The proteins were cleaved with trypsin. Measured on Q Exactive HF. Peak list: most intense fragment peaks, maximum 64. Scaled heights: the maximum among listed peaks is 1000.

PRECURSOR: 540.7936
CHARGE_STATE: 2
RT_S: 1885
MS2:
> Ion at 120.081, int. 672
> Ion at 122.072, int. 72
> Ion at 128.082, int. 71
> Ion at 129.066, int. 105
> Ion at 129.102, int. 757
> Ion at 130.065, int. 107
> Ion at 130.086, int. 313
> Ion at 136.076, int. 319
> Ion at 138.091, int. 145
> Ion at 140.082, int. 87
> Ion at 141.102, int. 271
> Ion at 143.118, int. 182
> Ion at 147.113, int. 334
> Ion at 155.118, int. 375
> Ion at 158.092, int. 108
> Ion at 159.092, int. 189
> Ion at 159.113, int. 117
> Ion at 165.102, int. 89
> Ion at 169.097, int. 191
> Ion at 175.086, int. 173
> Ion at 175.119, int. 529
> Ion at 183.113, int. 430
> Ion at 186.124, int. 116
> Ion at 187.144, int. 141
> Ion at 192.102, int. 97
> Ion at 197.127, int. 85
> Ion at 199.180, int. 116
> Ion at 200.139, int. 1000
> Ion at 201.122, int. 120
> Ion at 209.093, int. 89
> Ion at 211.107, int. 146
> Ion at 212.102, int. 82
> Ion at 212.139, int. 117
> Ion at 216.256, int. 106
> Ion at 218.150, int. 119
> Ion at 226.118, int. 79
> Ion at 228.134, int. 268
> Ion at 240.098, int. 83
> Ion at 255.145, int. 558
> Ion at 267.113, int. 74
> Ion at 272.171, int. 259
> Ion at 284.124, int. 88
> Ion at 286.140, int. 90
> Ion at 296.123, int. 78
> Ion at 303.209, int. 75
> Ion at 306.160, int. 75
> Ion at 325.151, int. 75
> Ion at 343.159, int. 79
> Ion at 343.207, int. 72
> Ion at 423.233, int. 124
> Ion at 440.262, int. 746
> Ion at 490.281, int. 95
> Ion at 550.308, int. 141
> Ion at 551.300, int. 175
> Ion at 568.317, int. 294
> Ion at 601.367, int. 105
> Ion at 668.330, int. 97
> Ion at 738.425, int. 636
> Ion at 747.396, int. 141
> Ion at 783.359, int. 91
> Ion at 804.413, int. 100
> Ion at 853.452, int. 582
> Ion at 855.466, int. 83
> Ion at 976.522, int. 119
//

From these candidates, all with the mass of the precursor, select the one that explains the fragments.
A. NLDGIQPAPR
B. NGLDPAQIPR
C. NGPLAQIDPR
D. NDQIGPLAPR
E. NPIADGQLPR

Best fit: A

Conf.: 0.99
Peak identities:
* 175.12 = y1+
* 272.17 = y2+
* 343.21 = y3+
* 440.26 = y4+
* 568.32 = y5+
* 738.43 = y7+
* 853.45 = y8+
* 228.13 = b2+
* 343.16 = b3+
* 158.09 = y1-NH3+
* 255.15 = y2-NH3+
* 423.23 = y4-NH3+
* 211.11 = b2-NH3+
* 325.15 = b3-H2O+
* 200.14 = a2+
* 141.10 = PA-CO internal
* 169.10 = PA internal
* 226.12 = QP internal
* 286.14 = LDG internal